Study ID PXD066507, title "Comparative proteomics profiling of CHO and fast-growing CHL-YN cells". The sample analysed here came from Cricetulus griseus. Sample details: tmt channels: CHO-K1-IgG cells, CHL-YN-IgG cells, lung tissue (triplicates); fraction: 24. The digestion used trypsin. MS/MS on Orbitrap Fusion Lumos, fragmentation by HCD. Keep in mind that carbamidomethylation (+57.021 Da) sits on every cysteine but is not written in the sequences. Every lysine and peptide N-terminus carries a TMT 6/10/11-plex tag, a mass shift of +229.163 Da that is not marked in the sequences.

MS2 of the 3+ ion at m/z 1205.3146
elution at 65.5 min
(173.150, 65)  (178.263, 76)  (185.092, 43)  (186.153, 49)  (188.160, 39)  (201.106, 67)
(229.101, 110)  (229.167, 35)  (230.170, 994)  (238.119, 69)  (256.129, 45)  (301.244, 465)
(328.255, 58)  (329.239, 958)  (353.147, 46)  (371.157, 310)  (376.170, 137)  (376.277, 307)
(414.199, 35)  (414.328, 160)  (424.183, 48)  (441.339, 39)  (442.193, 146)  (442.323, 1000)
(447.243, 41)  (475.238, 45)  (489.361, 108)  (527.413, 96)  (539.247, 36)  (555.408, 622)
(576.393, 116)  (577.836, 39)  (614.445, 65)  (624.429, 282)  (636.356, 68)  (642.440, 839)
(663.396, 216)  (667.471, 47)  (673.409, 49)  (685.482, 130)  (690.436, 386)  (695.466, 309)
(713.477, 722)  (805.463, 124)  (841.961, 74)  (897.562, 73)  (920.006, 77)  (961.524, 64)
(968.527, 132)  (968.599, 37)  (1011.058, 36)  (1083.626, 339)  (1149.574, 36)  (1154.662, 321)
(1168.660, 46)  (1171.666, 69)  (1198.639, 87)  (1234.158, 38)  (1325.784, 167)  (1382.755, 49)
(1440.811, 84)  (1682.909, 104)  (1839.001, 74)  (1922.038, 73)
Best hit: VIISAPSADAPMFVM(ox)GVNQDKYDNSLK
Match confidence: very likely
Other contenders: VIISAPSADAPM(ox)FVMGVNQDKYDNSLK [long shot]
PTMs: oxidation on M15
Elemental formula: C152[13C]12H264N35[15N]3O48S2
Theoretical neutral mass: 3612.9140 Da
Precursor mass error: +2.2 ppm
Intensity explained: 91%
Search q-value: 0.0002
Order not shown by the fragments: P6-S7, P11-M12, F13-M15, G16-V17, N18-Q19
Fragment matches (best match):
(173.150, 65)(unassigned)  (178.263, 76)(unassigned)  (185.092, 43)(internal-PS)  (186.153, 49)(unassigned)  (188.160, 39)(unassigned)  (201.106, 67)(internal-PM-CO)
(229.101, 110)(internal-PM)  (229.167, 35)(unassigned)  (230.170, 994)(whole tag)  (238.119, 69)(internal-SAP-H2O)  (256.129, 45)(internal-SAP)  (301.244, 465)(a1)
(328.255, 58)(unassigned)  (329.239, 958)(b1)  (353.147, 46)(unassigned)  (371.157, 310)(internal-PSAD)  (376.170, 137)(internal-PMF)  (376.277, 307)(y1)
(414.199, 35)(unassigned)  (414.328, 160)(a2)  (424.183, 48)(unassigned)  (441.339, 39)(unassigned)  (442.193, 146)(internal-PSADA)  (442.323, 1000)(b2)
(447.243, 41)(unassigned)  (475.238, 45)(internal-PMFV)  (489.361, 108)(y2)  (527.413, 96)(a3)  (539.247, 36)(internal-PSADAP)  (555.408, 622)(b3)
(576.393, 116)(y3)  (577.836, 39)(unassigned)  (614.445, 65)(a4)  (624.429, 282)(b4-H2O)  (636.356, 68)(internal-DKY)  (642.440, 839)(b4)
(663.396, 216)(y7^2+)  (667.471, 47)(unassigned)  (673.409, 49)(y4-NH3)  (685.482, 130)(a5)  (690.436, 386)(y4)  (695.466, 309)(b5-H2O)
(713.477, 722)(b5)  (805.463, 124)(y5)  (841.961, 74)(y10^2+)  (897.562, 73)(b7)  (920.006, 77)(y12^2+)  (961.524, 64)(unassigned)
(968.527, 132)(y6)  (968.599, 37)(b8)  (1011.058, 36)(unassigned)  (1083.626, 339)(b9)  (1149.574, 36)(unassigned)  (1154.662, 321)(b10)
(1168.660, 46)(unassigned)  (1171.666, 69)(unassigned)  (1198.639, 87)(unassigned)  (1234.158, 38)(unassigned)  (1325.784, 167)(y7)  (1382.755, 49)(b12)
(1440.811, 84)(y8)  (1682.909, 104)(y10)  (1839.001, 74)(y12)  (1922.038, 73)(y13-CH4SO)